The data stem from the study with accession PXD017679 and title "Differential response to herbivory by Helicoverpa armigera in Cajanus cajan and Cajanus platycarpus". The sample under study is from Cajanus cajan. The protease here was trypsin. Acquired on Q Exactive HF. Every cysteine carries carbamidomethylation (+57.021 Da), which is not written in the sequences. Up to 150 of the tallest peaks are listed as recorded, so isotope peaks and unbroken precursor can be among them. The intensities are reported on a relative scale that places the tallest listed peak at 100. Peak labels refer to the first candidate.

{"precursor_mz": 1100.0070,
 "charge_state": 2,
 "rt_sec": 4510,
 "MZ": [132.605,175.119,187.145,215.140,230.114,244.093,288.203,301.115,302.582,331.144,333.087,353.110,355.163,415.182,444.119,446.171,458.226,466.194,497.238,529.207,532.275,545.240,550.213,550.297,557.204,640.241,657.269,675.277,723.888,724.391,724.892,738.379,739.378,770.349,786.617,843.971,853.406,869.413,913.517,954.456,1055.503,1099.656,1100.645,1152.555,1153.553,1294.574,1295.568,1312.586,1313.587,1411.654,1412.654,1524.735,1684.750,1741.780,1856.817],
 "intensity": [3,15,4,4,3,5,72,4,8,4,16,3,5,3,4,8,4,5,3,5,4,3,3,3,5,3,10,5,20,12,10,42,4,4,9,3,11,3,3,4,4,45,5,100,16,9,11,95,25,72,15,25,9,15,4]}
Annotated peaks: 175.119 y1, 187.145 a2, 215.140 b2, 230.114 internal TQ, 244.093 internal QD, 288.203 y2, 301.115 internal QDG, 331.144 internal GCI, 333.087 internal DGC, 415.182 internal PTTD, 446.171 internal DGCI, 458.226 b4, 497.238 b5-H2O, 550.297 y4, 657.269 b6-H2O, 675.277 b6, 738.379 y6, 739.378 y6 iso1, 770.349 b7-H2O, 853.406 y7, 869.413 b8-H2O, 954.456 y8, 1055.503 y9, 1152.555 y10, 1153.553 y10 iso1, 1294.574 y11-H2O, 1295.568 y11-NH3, 1312.586 y11, 1313.587 y11 iso1, 1411.654 y12, 1412.654 y12 iso1, 1524.735 y13, 1741.780 y15, 1856.817 y16
Putative peptide: LTQDGCIVCPTTDSTFDLR
Chance of being right: 0.99
Alternative assignments: none in contention
Monoisotopic mass: 2197.9984 Da | Error: +0.5 ppm | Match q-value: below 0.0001 | From protein: Rieske domain-containing protein (KK1_025397, A0A151SCU8) | Protein positions: 118-136 | Organism: Cajanus cajan | Measured neutral mass: 2197.999 Da